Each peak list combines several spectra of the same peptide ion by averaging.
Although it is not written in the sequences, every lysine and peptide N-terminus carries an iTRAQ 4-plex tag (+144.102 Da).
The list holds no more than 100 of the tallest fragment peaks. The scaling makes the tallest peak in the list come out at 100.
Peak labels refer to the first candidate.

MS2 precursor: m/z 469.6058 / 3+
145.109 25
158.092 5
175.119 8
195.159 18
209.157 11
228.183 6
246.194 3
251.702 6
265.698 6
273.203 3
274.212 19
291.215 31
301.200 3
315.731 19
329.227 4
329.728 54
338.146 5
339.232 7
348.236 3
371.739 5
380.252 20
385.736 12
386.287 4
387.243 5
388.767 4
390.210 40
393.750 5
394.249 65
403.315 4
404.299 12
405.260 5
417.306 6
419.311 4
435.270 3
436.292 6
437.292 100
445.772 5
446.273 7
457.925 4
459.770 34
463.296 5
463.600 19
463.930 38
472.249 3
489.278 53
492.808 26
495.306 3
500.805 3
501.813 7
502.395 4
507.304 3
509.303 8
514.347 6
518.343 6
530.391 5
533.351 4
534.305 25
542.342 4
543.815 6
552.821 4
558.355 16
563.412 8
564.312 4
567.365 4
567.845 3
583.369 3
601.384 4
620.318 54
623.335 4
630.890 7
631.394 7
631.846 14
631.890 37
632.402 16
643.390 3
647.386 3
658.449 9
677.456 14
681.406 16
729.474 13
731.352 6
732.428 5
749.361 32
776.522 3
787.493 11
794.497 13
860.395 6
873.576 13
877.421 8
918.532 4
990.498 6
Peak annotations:
- y1+ +R, 175.119
- y3+ +SQ, 390.210
- y4+ +V, 489.278
- y5+ +M, 620.318
- y6+ +E, 749.361
- y7+ +Q, 877.421
- y8+ +L, 990.498
- b1+ +K, 417.306
- b1++, 209.157
- b2+ +L, 530.391
- b2++, 265.698
- b3+ +Q, 658.449
- b3++, 329.728
- b4+ +E, 787.493
- b4++, 394.249
- b5+ +M, 918.532
- b5++, 459.770
- b6++ +V, 509.303
- b7++ +S, 552.821
- y1-NH3+, 158.092
- y4-NH3+, 472.249
- y6-H2O+, 731.352
- y7-NH3+, 860.395
- b4-NH3++, 385.736
- b7-H2O++, 543.815
- a2+, 502.395
- precursor-H2O+++, 463.600
- precursor-NH3+++, 463.930
- cleaved tag, 145.109
Suggested sequence: KLQEMVSQR [0.99]
Chemical formula: C54[13C]6H107N17[15N]2O17S | Theoretical neutral mass: 1405.7955 Da | Intensity explained: 47% | Order not fixed by the main ion series: none

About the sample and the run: The sample is from Plasmodium falciparum. These are HCD spectra.